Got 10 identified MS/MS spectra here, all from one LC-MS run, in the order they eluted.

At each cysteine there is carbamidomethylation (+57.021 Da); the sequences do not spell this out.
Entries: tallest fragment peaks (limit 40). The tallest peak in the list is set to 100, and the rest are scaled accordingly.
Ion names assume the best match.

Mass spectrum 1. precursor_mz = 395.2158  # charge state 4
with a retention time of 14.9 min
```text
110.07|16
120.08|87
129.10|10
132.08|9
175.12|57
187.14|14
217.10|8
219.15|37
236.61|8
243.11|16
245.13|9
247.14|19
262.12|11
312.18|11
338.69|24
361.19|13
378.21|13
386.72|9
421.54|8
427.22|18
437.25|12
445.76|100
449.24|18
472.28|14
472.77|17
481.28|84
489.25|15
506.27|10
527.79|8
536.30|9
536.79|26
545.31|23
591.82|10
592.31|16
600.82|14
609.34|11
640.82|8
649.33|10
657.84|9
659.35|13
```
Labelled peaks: 175.12 y1 +R; 312.18 y2 +H; 449.24 y3 +H; 338.69 y5++ +AR; 445.76 y7++ +TL; 481.28 y8++ +A; 545.31 y9++ +Q; 609.34 y10++ +Q; 247.14 b2 +VF; 361.19 b3 +N; 489.25 b4 +Q; 659.35 y5-NH3; 386.72 y6-NH3++; 437.25 y7-NH3++; 472.28 y8-H2O++; 472.77 y8-NH3++; 536.30 y9-H2O++; 536.79 y9-NH3++; 600.82 y10-NH3++; 657.84 y11-NH3++; 219.15 a2; 243.11 internal NQ; 262.12 internal FN; 110.07 imm(H); 120.08 imm(F)
Peptide: VFNQQATLARHHR
Match confidence: confident
Calculated monoisotopic mass: 1576.8335 Da

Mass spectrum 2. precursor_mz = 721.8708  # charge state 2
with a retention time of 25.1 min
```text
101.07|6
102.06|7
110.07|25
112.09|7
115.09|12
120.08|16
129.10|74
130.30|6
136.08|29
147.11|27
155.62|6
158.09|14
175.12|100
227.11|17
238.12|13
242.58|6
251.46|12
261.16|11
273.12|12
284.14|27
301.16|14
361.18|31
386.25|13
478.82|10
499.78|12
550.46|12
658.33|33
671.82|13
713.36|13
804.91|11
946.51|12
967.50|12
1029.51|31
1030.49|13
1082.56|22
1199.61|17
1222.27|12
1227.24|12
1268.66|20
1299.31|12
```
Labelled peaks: 175.12 y1 +R; 361.18 y3 +AD; 1029.51 y9; 1199.61 y11 +GL; 301.16 b3 +SRG; 1082.56 b10; 158.09 y1-NH3; 273.12 y2-NH3; 227.11 b2-NH3; 284.14 b3-NH3; 713.36 prec-NH3++; 101.07 imm(Q); 112.09 imm(R-NH3)
Peptide: SRGLPQSLQDADR
Match confidence: probable
Calculated monoisotopic mass: 1441.7274 Da

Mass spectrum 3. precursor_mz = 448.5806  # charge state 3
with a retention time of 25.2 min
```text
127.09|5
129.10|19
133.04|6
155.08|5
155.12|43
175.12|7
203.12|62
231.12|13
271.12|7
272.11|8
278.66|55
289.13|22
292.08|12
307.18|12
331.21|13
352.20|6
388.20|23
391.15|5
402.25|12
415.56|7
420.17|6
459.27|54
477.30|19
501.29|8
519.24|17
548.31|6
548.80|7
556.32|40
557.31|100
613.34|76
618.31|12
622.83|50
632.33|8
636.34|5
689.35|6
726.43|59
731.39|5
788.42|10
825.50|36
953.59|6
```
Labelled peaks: 175.12 y1 +R; 331.21 y3 +GV; 402.25 y4 +A; 459.27 y5 +G; 556.32 y6 +P; 278.66 y6++; 613.34 y7 +G; 307.18 y7++; 726.43 y8 +L; 825.50 y9 +V; 953.59 y10 +K; 477.30 y10++; 557.31 y11++ +C; 622.83 y12++ +M; 415.56 y12+++; 231.12 b2 +VM; 391.15 b3 +C; 519.24 b4 +K; 618.31 b5 +V; 731.39 b6 +L; 788.42 b7 +G; 548.80 y11-NH3++; 203.12 a2; 127.09 internal GP-CO; 155.08 internal GP; 289.13 internal CK; 292.08 internal MC; 388.20 internal CKV; 420.17 internal MCK; 133.04 imm(C(cam))
Peptide: VMCKVLGPGAGVR
Match confidence: confident
Calculated monoisotopic mass: 1342.7213 Da

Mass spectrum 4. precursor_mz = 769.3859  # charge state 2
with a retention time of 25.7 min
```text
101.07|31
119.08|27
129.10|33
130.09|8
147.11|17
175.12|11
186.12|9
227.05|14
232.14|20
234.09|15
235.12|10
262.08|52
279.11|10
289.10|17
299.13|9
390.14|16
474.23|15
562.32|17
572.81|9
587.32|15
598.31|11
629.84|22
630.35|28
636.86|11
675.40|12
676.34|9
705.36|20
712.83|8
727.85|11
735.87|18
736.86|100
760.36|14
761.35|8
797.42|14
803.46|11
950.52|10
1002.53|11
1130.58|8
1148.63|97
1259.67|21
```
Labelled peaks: 147.11 y1 +K; 562.32 y5; 675.40 y6 +L; 803.46 y7 +Q; 950.52 y8 +F; 1148.63 y10 +PT; 262.08 b2 +TC; 390.14 b3 +Q; 129.10 y1-H2O; 130.09 y1-NH3; 1259.67 y11-NH3; 629.84 y11-H2O++; 234.09 a2; 289.10 internal CQ; 474.23 internal QPTF; 101.07 imm(Q); 630.35 y11-H2O++ 13C
Peptide: TCQPTFQLSKAEK
Match confidence: confident
Calculated monoisotopic mass: 1536.7606 Da

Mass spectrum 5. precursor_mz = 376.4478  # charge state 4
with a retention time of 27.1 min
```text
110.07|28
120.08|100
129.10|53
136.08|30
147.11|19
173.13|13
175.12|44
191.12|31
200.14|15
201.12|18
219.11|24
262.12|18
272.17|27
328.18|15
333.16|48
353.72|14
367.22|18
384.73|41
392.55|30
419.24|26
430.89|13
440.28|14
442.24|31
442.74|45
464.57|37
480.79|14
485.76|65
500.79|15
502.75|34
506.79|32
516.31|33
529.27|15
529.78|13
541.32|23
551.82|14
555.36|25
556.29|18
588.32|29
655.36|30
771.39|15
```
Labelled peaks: 175.12 y1 +R; 440.28 y3 +HK; 541.32 y4 +T; 655.36 y5 +N; 328.18 y5++; 384.73 y6++ +L; 442.24 y7++ +D; 485.76 y8++ +S; 529.27 y9++ +S; 219.11 b2 +AF; 333.16 b3 +N; 191.12 a2; 173.13 internal LS-CO; 201.12 internal LS; 262.12 internal FN; 110.07 imm(H); 120.08 imm(F)
Peptide: AFNLSSDLNTHKR
Match confidence: confident
Calculated monoisotopic mass: 1501.7637 Da

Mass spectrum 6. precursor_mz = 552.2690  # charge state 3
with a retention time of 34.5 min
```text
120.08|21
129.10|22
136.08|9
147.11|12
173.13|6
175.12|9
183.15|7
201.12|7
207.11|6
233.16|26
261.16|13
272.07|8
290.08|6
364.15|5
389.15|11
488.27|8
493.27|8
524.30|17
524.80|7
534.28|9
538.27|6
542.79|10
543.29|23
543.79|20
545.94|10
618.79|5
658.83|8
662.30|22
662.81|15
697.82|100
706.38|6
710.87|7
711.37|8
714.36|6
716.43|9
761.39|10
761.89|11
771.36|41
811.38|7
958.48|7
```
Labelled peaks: 175.12 y1 +R; 618.79 y9++; 662.30 y10++ +S; 697.82 y11++ +A; 771.36 y12++ +F; 261.16 b2 +IF; 233.16 a2; 120.08 imm(F)
Peptide: IFASCWRLQGTCR
Match confidence: probable
Calculated monoisotopic mass: 1653.7868 Da

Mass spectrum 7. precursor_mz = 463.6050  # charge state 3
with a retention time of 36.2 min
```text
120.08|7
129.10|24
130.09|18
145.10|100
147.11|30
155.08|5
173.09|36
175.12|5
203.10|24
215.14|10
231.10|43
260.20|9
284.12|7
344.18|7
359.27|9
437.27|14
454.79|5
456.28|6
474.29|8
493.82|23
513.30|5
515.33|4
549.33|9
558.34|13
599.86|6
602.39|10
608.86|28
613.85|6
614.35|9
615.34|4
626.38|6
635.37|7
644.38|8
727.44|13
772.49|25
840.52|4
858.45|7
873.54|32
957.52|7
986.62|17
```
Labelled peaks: 147.11 y1 +K; 260.20 y2 +I; 359.27 y3 +V; 474.29 y4 +D; 602.39 y5 +K; 772.49 y7 +GL; 873.54 y8 +T; 437.27 y8++; 986.62 y9 +L; 493.82 y9++; 558.34 y10++ +E; 608.86 y11++ +T; 644.38 y12++ +A; 173.09 b2 +TA; 129.10 y1-H2O; 130.09 y1-NH3; 456.28 y4-H2O; 549.33 y10-H2O++; 599.86 y11-H2O++; 635.37 y12-H2O++; 155.08 b2-H2O; 145.10 a2; 203.10 internal TE-CO; 215.14 internal LT; 231.10 internal TE; 344.18 internal TEL
Peptide: TATELTGLKDVIK
Match confidence: confident
Calculated monoisotopic mass: 1387.7922 Da

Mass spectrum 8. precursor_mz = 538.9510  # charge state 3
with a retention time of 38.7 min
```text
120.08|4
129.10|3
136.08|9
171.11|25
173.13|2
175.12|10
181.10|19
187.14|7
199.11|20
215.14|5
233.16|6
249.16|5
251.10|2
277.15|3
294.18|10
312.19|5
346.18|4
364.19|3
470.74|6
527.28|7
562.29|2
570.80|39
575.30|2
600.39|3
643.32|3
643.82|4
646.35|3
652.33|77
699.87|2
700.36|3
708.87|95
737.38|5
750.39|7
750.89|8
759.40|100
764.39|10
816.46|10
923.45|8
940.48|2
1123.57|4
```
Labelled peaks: 175.12 y1 +R; 940.48 y7; 470.74 y7++; 527.28 y8++ +I; 570.80 y9++ +S; 652.33 y10++ +Y; 708.87 y11++ +L; 759.40 y12++ +T; 199.11 b2 +PT; 312.19 b3 +L; 562.29 b5 +YS; 575.30 y4-NH3; 646.35 y5-NH3; 923.45 y7-NH3; 1123.57 y9-NH3; 643.32 y10-H2O++; 643.82 y10-NH3++; 699.87 y11-H2O++; 700.36 y11-NH3++; 750.39 y12-H2O++; 750.89 y12-NH3++; 181.10 b2-H2O; 294.18 b3-H2O; 171.11 a2; 187.14 internal TL-CO; 215.14 internal TL; 249.16 internal LY-CO; 251.10 internal YS; 277.15 internal LY; 346.18 internal LYS-H2O; 364.19 internal LYS; 120.08 imm(F); 136.08 imm(Y)
Peptide: PTLYSIYNANFRR
Match confidence: confident
Calculated monoisotopic mass: 1613.8314 Da

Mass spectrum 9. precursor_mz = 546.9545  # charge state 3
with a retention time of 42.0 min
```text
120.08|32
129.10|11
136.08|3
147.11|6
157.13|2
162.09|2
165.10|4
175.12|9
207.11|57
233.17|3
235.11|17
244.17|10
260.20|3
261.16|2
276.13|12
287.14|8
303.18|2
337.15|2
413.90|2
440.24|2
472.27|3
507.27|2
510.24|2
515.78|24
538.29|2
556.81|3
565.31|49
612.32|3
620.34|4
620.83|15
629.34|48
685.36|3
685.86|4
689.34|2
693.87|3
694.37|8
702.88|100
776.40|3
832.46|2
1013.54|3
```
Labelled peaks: 175.12 y1 +R; 303.18 y2 +Q; 440.24 y3 +H; 472.27 y7++; 515.78 y8++ +S; 565.31 y9++ +V; 629.34 y10++ +Q; 702.88 y11++ +F; 235.11 b2 +SF; 510.24 b4 +FQ; 1013.54 y8-NH3; 507.27 y8-NH3++; 556.81 y9-NH3++; 620.34 y10-H2O++; 620.83 y10-NH3++; 693.87 y11-H2O++; 694.37 y11-NH3++; 207.11 a2; 233.17 internal LF-CO; 261.16 internal LF; 276.13 internal FQ; 120.08 imm(F)
Peptide: SFFQVSSLFRHQR
Match confidence: confident
Calculated monoisotopic mass: 1637.8427 Da

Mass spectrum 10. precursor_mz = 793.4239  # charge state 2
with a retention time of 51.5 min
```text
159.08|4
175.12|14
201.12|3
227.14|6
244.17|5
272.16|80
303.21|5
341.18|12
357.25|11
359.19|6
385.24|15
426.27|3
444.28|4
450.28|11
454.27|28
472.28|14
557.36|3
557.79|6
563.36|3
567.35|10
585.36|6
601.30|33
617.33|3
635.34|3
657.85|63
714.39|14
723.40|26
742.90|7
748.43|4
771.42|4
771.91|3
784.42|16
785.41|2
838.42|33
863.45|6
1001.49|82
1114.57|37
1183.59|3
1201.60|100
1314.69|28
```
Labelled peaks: 175.12 y1 +R; 303.21 y2 +K; 450.28 y3 +F; 563.36 y4 +I; 723.40 y5 +C; 838.42 y6 +D; 1001.49 y7 +Y; 1114.57 y8 +L; 557.79 y8++; 1201.60 y9 +S; 601.30 y9++; 1314.69 y10 +I; 657.85 y10++; 714.39 y11++ +I; 742.90 y12++ +G; 159.08 b2 +TG; 272.16 b3 +I; 385.24 b4 +I; 472.28 b5 +S; 585.36 b6 +L; 748.43 b7 +Y; 863.45 b8 +D; 1183.59 y9-H2O; 454.27 b5-H2O; 567.35 b6-H2O; 244.17 a3; 357.25 a4; 444.28 a5; 557.36 a6; 784.42 prec-H2O++; 201.12 internal IS
Peptide: TGIISLYDCIFKR
Match confidence: confident
Calculated monoisotopic mass: 1584.8334 Da

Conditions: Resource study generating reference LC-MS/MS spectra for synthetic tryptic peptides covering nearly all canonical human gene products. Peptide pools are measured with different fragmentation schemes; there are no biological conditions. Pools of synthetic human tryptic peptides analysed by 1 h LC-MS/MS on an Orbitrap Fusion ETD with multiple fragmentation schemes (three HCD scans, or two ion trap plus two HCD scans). Experimental condition: run type: standard. These are HCD spectra. Material: synthetic peptides.